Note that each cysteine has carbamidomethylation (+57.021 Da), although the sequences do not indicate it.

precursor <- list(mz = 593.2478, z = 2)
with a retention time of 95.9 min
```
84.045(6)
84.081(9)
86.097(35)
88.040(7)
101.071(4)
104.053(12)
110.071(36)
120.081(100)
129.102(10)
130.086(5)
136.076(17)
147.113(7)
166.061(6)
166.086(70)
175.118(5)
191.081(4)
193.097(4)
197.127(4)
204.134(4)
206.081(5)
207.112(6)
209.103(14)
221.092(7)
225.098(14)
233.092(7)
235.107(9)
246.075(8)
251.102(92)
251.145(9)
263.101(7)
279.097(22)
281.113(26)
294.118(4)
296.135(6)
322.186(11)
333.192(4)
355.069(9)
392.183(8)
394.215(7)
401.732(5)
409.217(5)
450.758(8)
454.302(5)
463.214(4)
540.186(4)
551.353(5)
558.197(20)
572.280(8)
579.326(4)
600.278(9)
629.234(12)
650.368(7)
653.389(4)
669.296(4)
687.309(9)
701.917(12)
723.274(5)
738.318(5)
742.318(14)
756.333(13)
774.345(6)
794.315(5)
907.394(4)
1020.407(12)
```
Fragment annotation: 86.097 (imm(L/I)), 88.040 (a1), 104.053 (imm(M)), 110.071 (imm(H)), 120.081 (imm(F)), 136.076 (imm(Y)), 166.086 (y1), 209.103 (internal AH), 225.098 (internal HS), 251.102 (a2), 263.101 (y2-H2O), 279.097 (b2), 281.113 (y2), 296.135 (internal AHS), 322.186 (internal LAH), 392.183 (b3), 409.217 (internal LAHS), 463.214 (b4), 572.280 (a5), 600.278 (b5), 669.296 (b6-H2O), 687.309 (b6), 723.274 (y6), 756.333 (b7-H2O), 774.345 (b7), 794.315 (y7), 907.394 (y8), 1020.407 (b9)
Plausible peptides:
1. DYLAHSSMDF, high
Mods: none | Elemental formula: C52H72N12O18S | Error: +0.2 ppm | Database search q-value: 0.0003 | Species: Mus musculus | Observed mass: 1184.481 Da | Residues the ladder does not order: D1-Y2

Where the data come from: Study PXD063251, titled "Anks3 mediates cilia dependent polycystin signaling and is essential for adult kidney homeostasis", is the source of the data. Species: Mus musculus. Digest: trypsin. Source instrument: Q Exactive Plus.